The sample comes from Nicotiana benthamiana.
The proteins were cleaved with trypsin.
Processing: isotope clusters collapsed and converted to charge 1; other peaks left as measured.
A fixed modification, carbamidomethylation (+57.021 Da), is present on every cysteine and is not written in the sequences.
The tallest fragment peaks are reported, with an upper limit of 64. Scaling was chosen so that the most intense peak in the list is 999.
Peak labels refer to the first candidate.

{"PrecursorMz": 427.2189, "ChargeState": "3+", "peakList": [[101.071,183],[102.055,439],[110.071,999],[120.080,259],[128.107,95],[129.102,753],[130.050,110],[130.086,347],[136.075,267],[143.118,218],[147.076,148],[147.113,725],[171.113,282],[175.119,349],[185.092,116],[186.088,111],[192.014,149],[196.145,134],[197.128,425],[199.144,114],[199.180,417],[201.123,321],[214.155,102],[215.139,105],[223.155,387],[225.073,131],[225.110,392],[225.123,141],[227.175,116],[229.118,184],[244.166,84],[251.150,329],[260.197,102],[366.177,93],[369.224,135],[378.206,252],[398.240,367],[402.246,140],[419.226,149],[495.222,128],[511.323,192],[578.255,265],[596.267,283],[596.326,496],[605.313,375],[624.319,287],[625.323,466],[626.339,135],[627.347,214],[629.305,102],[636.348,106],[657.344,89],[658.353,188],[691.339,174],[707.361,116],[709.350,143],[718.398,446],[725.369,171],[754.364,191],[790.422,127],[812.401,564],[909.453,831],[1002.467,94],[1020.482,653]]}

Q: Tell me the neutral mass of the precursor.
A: Evaluating 3 × (m/z − 1.00728) gives 1278.635 Da.

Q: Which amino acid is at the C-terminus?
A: The residue is arginine (R).

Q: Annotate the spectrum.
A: y1 +R (175.119), y3 +QV (402.246), y5 +GH (596.326), y6 +E (725.369), y7 +S (812.401), y8 +P (909.453), y6-H2O (707.361), y9-H2O (1020.482), b2-NH3 (225.123), b9-NH3^2 (495.222), a1 (101.071), a2 (214.155), E immonium (102.055), H immonium (110.071)

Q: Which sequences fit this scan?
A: QLEPSEGHQVR (almost certain)

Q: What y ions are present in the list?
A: y1, y3, y5, y6, y7 and y8.

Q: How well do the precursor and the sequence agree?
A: m/z calculated: 427.2178. Resulting error: +2.5 ppm.